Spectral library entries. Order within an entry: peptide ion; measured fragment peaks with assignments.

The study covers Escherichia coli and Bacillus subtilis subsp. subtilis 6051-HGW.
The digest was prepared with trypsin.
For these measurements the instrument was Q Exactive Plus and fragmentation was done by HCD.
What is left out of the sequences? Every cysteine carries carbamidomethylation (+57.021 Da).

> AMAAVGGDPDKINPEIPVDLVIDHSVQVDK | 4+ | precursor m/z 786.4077
227.102 0.516 [int(PE)], 242.150 0.077 [int(AAV)],
262.140 0.247 [y2], 274.121 0.935 [b3],
300.136 0.065, 302.118 0.053,
312.155 0.407 [int(PVD)], 313.187 0.191,
317.164 0.175 [a4], 340.187 0.145 [int(PEI)],
341.182 0.221 [int(PDK)], 345.158 0.688 [b4],
361.208 0.070 [y3], 373.192 0.055 [int(MAAV)],
399.206 0.079, 402.180 0.052,
406.715 0.082 [y7++], 416.231 0.155 [a5],
425.240 0.200 [int(IPVD)], 444.228 0.193 [b5],
520.770 0.065 [y9++], 521.952 0.069 [y14+++],
524.308 0.125 [int(PVDLV)], 552.789 0.187,
553.293 0.246, 568.307 0.062 [int(PDKIN)],
572.280 0.057, 626.851 0.163 [y11++],
632.811 0.052, 675.367 0.205 [y6],
683.333 0.137, 684.358 0.139 [y12++],
782.423 1.000 [y14++], 797.379 0.207,
798.371 0.059, 812.427 0.221 [y7],
824.115 0.156 [y22+++], 838.966 0.247 [y15++],
878.477 0.067, 879.473 0.144,
896.446 0.057, 900.466 0.590 [y25+++],
907.486 0.156, 927.459 0.249 [y8],
933.490 0.078 [y26+++], 952.008 0.313 [y17++],
967.482 0.053, 980.844 0.060 [y28+++],
981.189 0.149, 1009.035 0.076 [y18++],
1023.480 0.208, 1038.517 0.130,
1040.541 0.438 [y9], 1104.557 0.356,
1105.565 0.547, 1126.560 0.073 [b12],
1136.558 0.352, 1139.605 0.187 [y10],
1235.632 0.173, 1240.593 0.139 [b13],
1367.726 0.114 [y12], 1377.690 0.058,
1417.723 0.054, 1563.840 0.661 [y14]
Est. probability: 99%

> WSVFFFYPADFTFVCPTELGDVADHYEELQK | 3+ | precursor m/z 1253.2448
267.148 0.129 [int(FF-CO)], 274.118 0.136 [b2],
284.122 0.171 [int(PAD)], 295.143 0.214 [int(FF)],
316.164 0.153 [int(SVF-H2O)], 334.176 0.065 [int(SVF)],
355.175 0.395 [b3-H2O], 373.184 0.101 [b3],
431.193 0.090 [int(PADF)], 442.211 0.132 [int(FFF)],
463.232 0.362, 475.235 0.076,
481.235 0.082, 492.259 0.067 [a4],
502.244 0.065 [b4-H2O], 514.228 0.102,
520.255 0.064 [b4], 532.240 0.075 [int(PADFT)],
550.247 0.074, 610.300 0.271,
646.339 0.081 [y5], 649.315 0.104 [b5-H2O],
661.298 0.086, 667.320 0.066 [b5],
679.307 0.145 [int(PADFTF)], 773.366 0.109,
778.372 0.169, 796.381 0.067 [b6-H2O],
809.398 0.109 [y6], 812.377 0.059,
814.386 0.084 [b6], 922.433 0.090 [y16++],
938.403 0.072, 946.458 0.220 [y7],
959.445 0.091 [b7-H2O], 977.452 0.060 [b7],
1002.458 0.103 [y17++], 1061.490 0.093 [y8],
1132.524 0.130 [y9], 1176.536 0.064,
1231.586 0.133 [y10], 1249.585 0.096 [y21++],
1307.598 0.068, 1382.642 0.128 [y24-NH3++],
1383.120 0.063, 1391.132 0.417 [y24++],
1391.634 1.000 [y24++ iso1], 1403.640 0.199 [y12],
1464.160 0.062 [y25-NH3++], 1472.660 0.168 [y25++],
1473.164 0.358 [y25++ iso1], 1516.725 0.104 [y13],
1546.195 0.076 [y26++], 1546.701 0.199 [y26++ iso1],
1620.227 0.125, 1843.860 0.447 [y16],
1986.853 0.074 [y17-NH3], 2003.904 0.346 [y17],
2004.880 0.375, 2005.856 0.155,
2102.978 0.118 [y18], 2103.947 0.095,
2104.989 0.058, 2250.016 0.073 [y19]
Est. probability: 99%

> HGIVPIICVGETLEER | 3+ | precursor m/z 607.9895
133.043 0.208 [imm. C(cam)], 139.751 0.115,
175.119 0.106 [y1], 195.086 0.114 [b2],
211.499 0.117, 215.190 0.101,
232.110 0.109, 312.777 0.109,
407.242 0.707 [b4], 617.378 0.842 [b6],
647.334 0.197 [y5], 730.462 0.553 [b7],
833.398 1.000 [y7], 932.478 0.229 [y8],
1092.501 0.165 [y9], 1344.657 0.138
Est. probability: 99%